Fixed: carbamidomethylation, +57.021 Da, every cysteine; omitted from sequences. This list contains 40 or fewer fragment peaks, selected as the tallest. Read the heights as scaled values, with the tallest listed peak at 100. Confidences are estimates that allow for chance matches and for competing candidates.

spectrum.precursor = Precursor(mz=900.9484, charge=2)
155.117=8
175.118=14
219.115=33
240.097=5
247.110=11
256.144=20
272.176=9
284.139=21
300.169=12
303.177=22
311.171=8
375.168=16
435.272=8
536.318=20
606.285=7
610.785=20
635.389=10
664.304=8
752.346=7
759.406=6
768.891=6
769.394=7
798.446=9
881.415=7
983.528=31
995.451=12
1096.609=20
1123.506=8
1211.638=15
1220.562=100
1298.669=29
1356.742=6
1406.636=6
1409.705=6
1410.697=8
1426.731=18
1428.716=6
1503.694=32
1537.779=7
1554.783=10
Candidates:
1. M[+15.9949]VQQSDLGQYVTFLR - 99%
Precursor mass error: -3.0 ppm
Explained intensity: 46%
Bonds covered: 11 of 14
Observed mass: 1799.882 Da
Order not shown by the fragments: M1-V2, G8-Q9, F13-L14
Fragment assignments: 175.118 (y1); 219.115 (a2); 247.110 (b2); 311.171 (b3-CH4SO); 375.168 (b3); 435.272 (y3); 536.318 (y4); 635.389 (y5); 768.891 (y13-H2O²⁺); 769.394 (y13-H2O²⁺ iso1); 798.446 (y6); 983.528 (y8); 1096.609 (y9); 1211.638 (y10); 1298.669 (y11); 1409.705 (y12-NH3); 1410.697 (y12-NH3 iso1); 1426.731 (y12); 1554.783 (y13)

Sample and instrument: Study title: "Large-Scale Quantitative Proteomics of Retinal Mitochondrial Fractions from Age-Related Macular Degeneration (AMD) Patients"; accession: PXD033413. The sample was prepared from Homo sapiens. Sample conditions: material: retinal pigment epithelium, organelle-enriched fraction; clinical group: early AMD (Minnesota Grading System stage 2). Proteins were digested with trypsin. The measurements were made on Orbitrap Fusion Lumos.